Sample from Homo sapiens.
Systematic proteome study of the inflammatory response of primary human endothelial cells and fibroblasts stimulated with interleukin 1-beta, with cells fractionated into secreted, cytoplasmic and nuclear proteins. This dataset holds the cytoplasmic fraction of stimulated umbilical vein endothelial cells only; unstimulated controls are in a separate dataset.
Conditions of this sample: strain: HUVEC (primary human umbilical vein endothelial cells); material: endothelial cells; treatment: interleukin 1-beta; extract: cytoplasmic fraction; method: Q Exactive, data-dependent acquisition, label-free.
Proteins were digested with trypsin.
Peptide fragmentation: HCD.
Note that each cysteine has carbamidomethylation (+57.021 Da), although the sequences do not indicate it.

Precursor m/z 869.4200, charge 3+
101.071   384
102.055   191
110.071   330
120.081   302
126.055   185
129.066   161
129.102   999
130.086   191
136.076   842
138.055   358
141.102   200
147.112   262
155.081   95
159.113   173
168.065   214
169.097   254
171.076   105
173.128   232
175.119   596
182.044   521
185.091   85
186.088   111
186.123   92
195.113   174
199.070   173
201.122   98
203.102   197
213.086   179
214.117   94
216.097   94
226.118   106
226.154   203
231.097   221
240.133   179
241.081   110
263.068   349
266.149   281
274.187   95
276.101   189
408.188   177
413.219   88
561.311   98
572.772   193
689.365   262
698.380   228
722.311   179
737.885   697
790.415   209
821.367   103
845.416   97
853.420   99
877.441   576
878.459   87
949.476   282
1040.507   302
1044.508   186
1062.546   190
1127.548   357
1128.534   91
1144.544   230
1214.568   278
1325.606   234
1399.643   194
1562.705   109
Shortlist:
  KPSVSAQM(ox)QAYGQSSYSTQTWVR - strong
Modifications: oxidation on M8 | Elemental formula: C112H172N32O38S | Mass error: +5.8 ppm | Order not fixed by the main ion series: K1-P2, S3-Q7, Q9-A10, G12-Q13, T20-W21
Assigned peaks:
- 175.119: y1
- 274.187: y2
- 561.311: y4
- 689.365: y5
- 790.415: y6
- 877.441: y7
- 1040.507: y8
- 1127.548: y9
- 1214.568: y10
- 1399.643: y12
- 1562.705: y13
- 226.154: b2
- 698.380: b7
- 845.416: b8
- 1044.508: b10
- 1325.606: y11-NH3
- 101.071: imm. Q
- 136.076: imm. Y